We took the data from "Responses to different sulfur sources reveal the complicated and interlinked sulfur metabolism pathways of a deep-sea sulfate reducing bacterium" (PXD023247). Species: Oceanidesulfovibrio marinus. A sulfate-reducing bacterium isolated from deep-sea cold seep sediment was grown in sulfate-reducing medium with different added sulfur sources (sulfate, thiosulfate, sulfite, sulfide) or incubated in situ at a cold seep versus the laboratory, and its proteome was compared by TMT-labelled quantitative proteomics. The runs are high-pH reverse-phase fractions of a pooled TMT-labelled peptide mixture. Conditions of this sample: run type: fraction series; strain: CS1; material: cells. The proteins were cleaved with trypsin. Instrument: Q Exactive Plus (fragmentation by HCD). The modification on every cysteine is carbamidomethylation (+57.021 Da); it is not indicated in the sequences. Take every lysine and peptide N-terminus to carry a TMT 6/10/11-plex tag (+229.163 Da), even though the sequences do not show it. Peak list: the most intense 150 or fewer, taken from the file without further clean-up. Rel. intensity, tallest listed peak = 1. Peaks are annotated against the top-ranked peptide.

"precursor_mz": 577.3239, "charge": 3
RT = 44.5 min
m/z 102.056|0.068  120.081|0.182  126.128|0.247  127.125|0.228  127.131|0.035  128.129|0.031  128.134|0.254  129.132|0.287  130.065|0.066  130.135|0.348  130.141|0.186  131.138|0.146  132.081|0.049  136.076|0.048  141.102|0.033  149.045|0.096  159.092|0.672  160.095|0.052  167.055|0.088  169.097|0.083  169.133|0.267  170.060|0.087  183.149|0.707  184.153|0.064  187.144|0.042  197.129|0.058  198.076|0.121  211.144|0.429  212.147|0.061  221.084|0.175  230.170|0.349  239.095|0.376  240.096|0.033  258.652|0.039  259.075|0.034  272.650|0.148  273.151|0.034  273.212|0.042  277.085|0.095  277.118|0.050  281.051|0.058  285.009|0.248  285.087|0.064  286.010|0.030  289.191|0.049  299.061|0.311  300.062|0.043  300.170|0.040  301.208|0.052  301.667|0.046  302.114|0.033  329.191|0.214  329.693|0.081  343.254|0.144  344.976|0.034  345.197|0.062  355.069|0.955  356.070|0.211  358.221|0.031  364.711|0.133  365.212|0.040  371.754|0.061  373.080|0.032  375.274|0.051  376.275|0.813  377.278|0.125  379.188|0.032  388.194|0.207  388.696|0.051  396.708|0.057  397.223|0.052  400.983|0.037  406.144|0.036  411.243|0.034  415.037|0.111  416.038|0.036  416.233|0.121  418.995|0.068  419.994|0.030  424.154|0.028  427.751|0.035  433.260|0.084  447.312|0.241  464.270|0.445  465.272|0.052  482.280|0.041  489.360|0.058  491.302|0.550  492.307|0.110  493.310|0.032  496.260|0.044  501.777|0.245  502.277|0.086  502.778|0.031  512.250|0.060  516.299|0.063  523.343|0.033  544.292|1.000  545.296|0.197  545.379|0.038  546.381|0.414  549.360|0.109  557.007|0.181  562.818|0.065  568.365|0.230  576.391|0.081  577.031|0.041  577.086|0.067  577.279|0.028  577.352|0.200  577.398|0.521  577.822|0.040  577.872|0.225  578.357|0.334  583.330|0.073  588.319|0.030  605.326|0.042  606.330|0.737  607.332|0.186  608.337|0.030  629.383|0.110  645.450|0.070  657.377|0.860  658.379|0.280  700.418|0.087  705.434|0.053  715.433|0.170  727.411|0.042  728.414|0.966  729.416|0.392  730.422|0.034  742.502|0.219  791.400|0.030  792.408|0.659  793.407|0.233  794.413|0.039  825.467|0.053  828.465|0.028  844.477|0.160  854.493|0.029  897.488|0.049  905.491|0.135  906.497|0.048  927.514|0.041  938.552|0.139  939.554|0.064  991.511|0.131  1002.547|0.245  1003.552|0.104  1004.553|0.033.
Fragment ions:
- 376.275: y1
- 491.302: y2
- 606.330: y3
- 792.408: y4
- 396.708: y4++
- 905.491: y5
- 1002.547: y6
- 501.777: y6++
- 345.197: b1
- 416.233: b2
- 544.292: b3
- 657.377: b4
- 728.414: b5
- 825.467: b6
- 938.552: b7
- 588.319: y3-H2O
- 388.194: y4-NH3++
- 516.299: a3
- 629.383: a4
- 700.418: a5
- 141.102: int. AP-CO
- 169.097: int. AP
- 183.149: int. PL-CO
- 211.144: int. PL
- 300.170: int. LW
- 302.114: int. WD
- 397.223: int. PLW
- 512.250: int. PLWD
- 159.092: Imm-W
- 230.170: cleaved tag
- 126.128: tag reporter
- 127.125: tag reporter
- 127.131: tag reporter
- 128.129: tag reporter
- 128.134: tag reporter
- 129.132: tag reporter
- 130.135: tag reporter
- 130.141: tag reporter
- 131.138: tag reporter
- 160.095: Imm-W isotope
- 184.153: int. PL-CO isotope
- 212.147: int. PL isotope
- 377.278: y1 isotope
- 388.696: y4-NH3++ isotope
- 492.307: y2 isotope
- 493.310: y2 2nd isotope
- 502.277: y6++ isotope
- 502.778: y6++ 2nd isotope
- 545.296: b3 isotope
- 607.332: y3 isotope
- 608.337: y3 2nd isotope
- 658.379: b4 isotope
- 729.416: b5 isotope
- 730.422: b5 2nd isotope
- 793.407: y4 isotope
- 794.413: y4 2nd isotope
- 906.497: y5 isotope
- 939.554: b7 isotope
- 1003.552: y6 isotope
- 1004.553: y6 2nd isotope
Putative peptide: DAQLAPLWDDK (99%)
Elemental formula: C73[13C]8H126N16[15N]2O23 | Monoisotopic mass: 1728.9452 Da | Intensity explained: 57% | Bond coverage: 10 of 10 | Observed mass: 1728.950 Da | Order taken from the database: none